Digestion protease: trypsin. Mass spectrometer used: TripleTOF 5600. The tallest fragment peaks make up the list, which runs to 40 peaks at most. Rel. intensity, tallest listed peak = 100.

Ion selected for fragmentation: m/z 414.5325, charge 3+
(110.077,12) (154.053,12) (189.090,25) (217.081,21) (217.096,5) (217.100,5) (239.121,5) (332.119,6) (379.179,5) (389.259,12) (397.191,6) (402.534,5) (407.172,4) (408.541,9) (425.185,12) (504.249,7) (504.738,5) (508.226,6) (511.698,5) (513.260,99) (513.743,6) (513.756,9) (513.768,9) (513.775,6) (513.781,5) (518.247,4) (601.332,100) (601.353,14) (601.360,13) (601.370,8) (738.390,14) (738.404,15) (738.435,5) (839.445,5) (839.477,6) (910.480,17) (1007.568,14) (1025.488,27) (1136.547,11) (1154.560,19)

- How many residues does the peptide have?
  Residues: 11.

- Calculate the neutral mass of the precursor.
  Subtract 1.00728 from the m/z and multiply the result by 3: 1240.576 Da.

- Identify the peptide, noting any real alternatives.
  SEDATHPDTIR
Probability: 0.99

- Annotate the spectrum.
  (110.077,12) [?] (154.053,12) [?] (189.090,25) [a2] (217.081,21) [b2] (217.096,5) [?] (217.100,5) [?] (239.121,5) [?] (332.119,6) [b3] (379.179,5) [?] (389.259,12) [y3] (397.191,6) [?] (402.534,5) [?] (407.172,4) [?] (408.541,9) [parent-H2O+++] (425.185,12) [internal DATH] (504.249,7) [y9-H2O++] (504.738,5) [y9-NH3++] (508.226,6) [?] (511.698,5) [?] (513.260,99) [y9++] (513.743,6) [?] (513.756,9) [y9++ M+1] (513.768,9) [y9++ M+1] (513.775,6) [?] (513.781,5) [?] (518.247,4) [?] (601.332,100) [y5] (601.353,14) [?] (601.360,13) [?] (601.370,8) [?] (738.390,14) [y6] (738.404,15) [?] (738.435,5) [?] (839.445,5) [y7] (839.477,6) [?] (910.480,17) [y8] (1007.568,14) [?] (1025.488,27) [y9] (1136.547,11) [y10-H2O] (1154.560,19) [y10]

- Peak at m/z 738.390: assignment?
  The ion y6 gives the peak at m/z 738.390; it corresponds to the last 6 residues (HPDTIR), charge 1+.

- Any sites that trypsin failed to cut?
  None were missed.